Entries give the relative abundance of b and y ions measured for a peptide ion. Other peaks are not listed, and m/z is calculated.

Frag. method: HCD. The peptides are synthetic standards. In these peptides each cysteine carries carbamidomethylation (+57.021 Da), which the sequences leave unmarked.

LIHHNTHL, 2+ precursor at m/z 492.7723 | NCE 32
132.102 60 y1+
227.175 70 b2+
251.150 160 b4++
269.161 290 y2+
311.159 170 y5++
364.234 280 b3+
370.208 170 y3+
379.688 999 y6++
427.225 80 b7++
436.230 300 y7++
484.251 270 y4+
621.310 460 y5+
716.384 70 b6+
758.369 340 y6+

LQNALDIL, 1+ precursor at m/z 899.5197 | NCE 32
242.150 949 b2+
245.186 50 y2+
356.193 779 b3+
427.230 999 b4+
473.297 20 y4+
540.314 230 b5+
655.341 519 b6+
768.425 120 b7+
786.436 20 y7+

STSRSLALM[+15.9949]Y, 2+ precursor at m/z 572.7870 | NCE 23
182.081 210 y1+
189.087 50 b2+
329.117 649 y2+
352.190 10 b7++
408.732 170 b8++
432.220 30 b4+
442.201 200 y3+
482.250 819 b9++
513.238 90 y4+
519.252 20 b5+
632.336 220 b6+
703.373 420 b7+
713.354 10 y6+
816.457 999 b8+
956.487 80 y8+
963.493 320 b9+

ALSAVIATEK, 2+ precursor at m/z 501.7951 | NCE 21
147.113 10 y1+
185.128 370 b2+
272.160 80 b3+
343.198 50 b4+
377.203 50 y3+
409.735 80 y8++
442.266 70 b5+
448.240 80 y4+
466.277 40 y9++
555.350 20 b6+
561.324 220 y5+
626.387 10 b7+
660.393 200 y6+
731.430 140 y7+
818.462 999 y8+

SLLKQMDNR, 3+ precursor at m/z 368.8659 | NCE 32
175.119 290 y1+
201.123 140 b2+
289.162 999 y2+
396.195 210 y6++
404.189 190 y3+
452.737 40 y7++
535.229 360 y4+
570.361 20 b5+
663.288 829 y5+
791.383 110 y6+

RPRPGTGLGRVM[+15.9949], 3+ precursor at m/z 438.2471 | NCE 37
166.053 999 y1+
205.635 414 b3++
254.161 683 b2+
265.122 146 y2+
282.672 98 b5++
296.168 98 y5++
333.196 98 b6++
361.706 317 b7++
410.262 146 b3+
418.248 463 b8++
446.759 926 b9++
478.244 755 y4+
524.810 219 b10++
530.290 146 y10++
574.344 219 b11++
578.816 707 y11++
591.328 268 y5+
648.350 561 y6+
749.397 73 y7+
806.419 146 y8+
892.511 98 b9+
903.472 219 y9+

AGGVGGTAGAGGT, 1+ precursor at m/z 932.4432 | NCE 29
186.087 105 b3+
234.108 53 y3+
285.156 289 b4+
305.146 131 y4+
342.177 237 b5+
362.167 368 y5+
399.199 210 b6+
433.204 894 y6+
500.246 552 b7+
534.252 526 y7+
571.283 894 b8+
591.273 447 y8+
628.305 526 b9+
648.295 999 y9+
699.342 973 b10+
747.363 158 y10+
756.363 368 b11+
804.385 315 y11+
813.385 315 b12+
861.406 79 y12+

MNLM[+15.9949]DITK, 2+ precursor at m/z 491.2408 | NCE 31
147.113 400 y1+
246.091 629 b2+
248.160 410 y2+
312.157 40 y5++
359.175 80 b3+
361.245 230 y3+
368.699 90 y6++
425.721 40 y7++
476.271 380 y4+
506.210 20 b4+
621.237 50 b5+
623.307 569 y5+
736.391 969 y6+
850.434 999 y7+

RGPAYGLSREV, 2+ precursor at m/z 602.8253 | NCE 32
118.086 110 y1+
214.130 200 b2+
247.129 80 y2+
301.656 60 b6++
358.198 30 b7++
382.220 190 b4+
401.714 60 b8++
403.230 50 y3+
479.764 959 b9++
490.262 100 y4+
496.264 100 y9++
524.775 60 y10++
544.286 709 b10++
545.283 799 b5+
602.305 899 b6+
660.367 360 y6+
715.389 829 b7+
802.421 440 b8+
823.431 270 y7+
894.468 170 y8+
991.521 549 y9+
1048.542 999 y10+

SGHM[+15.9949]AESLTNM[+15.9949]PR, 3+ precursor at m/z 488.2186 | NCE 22
175.119 10 y1+
210.107 10 y3++
267.129 50 y4++
272.172 190 y2+
282.120 20 b3+
315.121 120 b6++
317.652 220 y5++
358.637 120 b7++
374.195 80 y6++
415.179 130 b8++
417.711 30 y7++
419.207 90 y3+
429.155 40 b4+
465.703 150 b9++
500.192 50 b5+
522.724 10 b10++
533.250 539 y4+
596.242 70 b11++
629.235 180 b6+
634.298 999 y5+
716.267 340 b7+
747.382 80 y6+
829.351 150 b8+
834.414 110 y7+
930.399 20 b9+